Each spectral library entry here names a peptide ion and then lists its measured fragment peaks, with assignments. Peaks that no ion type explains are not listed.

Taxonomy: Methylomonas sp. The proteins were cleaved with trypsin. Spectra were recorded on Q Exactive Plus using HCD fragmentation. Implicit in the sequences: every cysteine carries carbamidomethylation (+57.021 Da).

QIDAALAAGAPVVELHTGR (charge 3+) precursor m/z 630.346
101.071[20] [a1] | 110.072[10] [immonium H] |
129.066[17] [internal AG] | 157.134[15] [internal AL-CO] |
169.134[41] [internal PV-CO] | 175.119[17] [y1] |
185.129[15] [internal AL] | 187.072[13] [internal DA] |
197.129[58] [internal PV] | 200.103[27] [internal AAG] |
214.155[42] [a2] | 225.123[15] [b2-NH3] |
232.140[50] [y2] | 258.108[28] [internal DAA] |
271.140[15] [internal AAGA] | 300.155[13] [internal IDA] |
333.187[18] [y3] | 339.166[10] [b3-H2O] |
340.150[28] [b3-NH3] | 371.192[15] [internal IDAA] |
406.223[12] [y7++] | 410.203[10] [b4-H2O] |
411.187[39] [b4-NH3] | 470.248[25] [y4] |
481.241[14] [b5-H2O] | 482.224[20] [b5-NH3] |
504.286[39] [y9++] | 583.331[30] [y5] |
594.327[13] [b6-H2O] | 665.363[10] [b7-H2O] |
712.374[36] [y6] | 793.419[14] [b9-H2O] |
864.458[10] [b10-H2O] | 910.514[19] [y8] |
1007.564[100] [y9] | 1135.622[17] [y11]
Match confidence: 99%

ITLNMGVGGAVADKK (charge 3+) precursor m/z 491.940
104.053[12] [immonium M] | 129.102[100] [y1-H2O] |
130.087[35] [y1-NH3] | 147.113[34] [y1] |
186.088[8] [internal GGA] | 187.144[62] [a2] |
197.128[20] [b2-H2O] | 215.139[33] [b2] |
228.134[55] [internal GAV] | 275.207[31] [y2] |
285.157[9] [internal VGGA] | 303.112[13] [internal NMG] |
329.182[18] [internal TLN] | 390.237[10] [y3] |
461.272[26] [y4] | 560.342[15] [y5] |
688.400[11] [y7] | 745.421[58] [y8] |
844.488[10] [y9] | 901.513[32] [y10] |
1032.553[13] [y11]
Match confidence: 99%

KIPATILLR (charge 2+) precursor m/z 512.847
101.108[3] [a1] | 158.092[2] [y1-NH3] |
175.119[17] [y1] | 214.191[2] [a2] |
224.176[5] [b2-H2O] | 242.186[7] [b2] |
252.134[3] [internal PAT-H2O] | 270.145[7] [internal PAT] |
288.203[2] [y2] | 383.253[4] [y7-H2O++] |
384.265[2] [y3-NH3] | 392.258[12] [y7++] |
401.288[5] [y3] | 496.313[5] [internal PATIL] |
615.419[22] [y5] | 668.448[2] [y6-H2O] |
686.456[20] [y6] | 765.503[2] [y7-H2O] |
766.483[4] [y7-NH3] | 783.509[100] [y7] |
896.594[4] [y8]
Match confidence: 99%

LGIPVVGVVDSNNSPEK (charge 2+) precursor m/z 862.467
129.102[11] [y1-H2O] | 130.087[5] [y1-NH3] |
143.118[8] [a2] | 147.113[11] [y1] |
169.134[92] [internal PV-CO] | 171.113[7] [b2] |
197.129[100] [internal PV] | 211.144[6] [internal IP] |
256.165[10] [internal VVG] | 268.165[9] [internal GIP] |
284.197[7] [b3] | 296.197[35] [internal PVV] |
310.212[6] [internal IPV] | 353.218[35] [internal PVVG] |
367.234[17] [internal GIPV] | 373.208[30] [y3] |
460.240[13] [y4] | 480.318[7] [b5] |
551.358[7] [internal PVVGVV] | 574.285[7] [y5] |
688.325[10] [y6] | 720.870[15] [y14++] |
775.357[52] [y7] | 872.381[6] [y8-H2O] |
873.359[8] [y8-NH3] | 890.385[71] [y8] |
972.429[6] [y9-NH3] | 989.454[57] [y9] |
1088.521[13] [y10] | 1127.531[5] [y11-H2O] |
1128.524[7] [y11-NH3] | 1145.543[69] [y11] |
1244.611[48] [y12] | 1343.681[8] [y13] |
1440.733[14] [y14]
Match confidence: 99%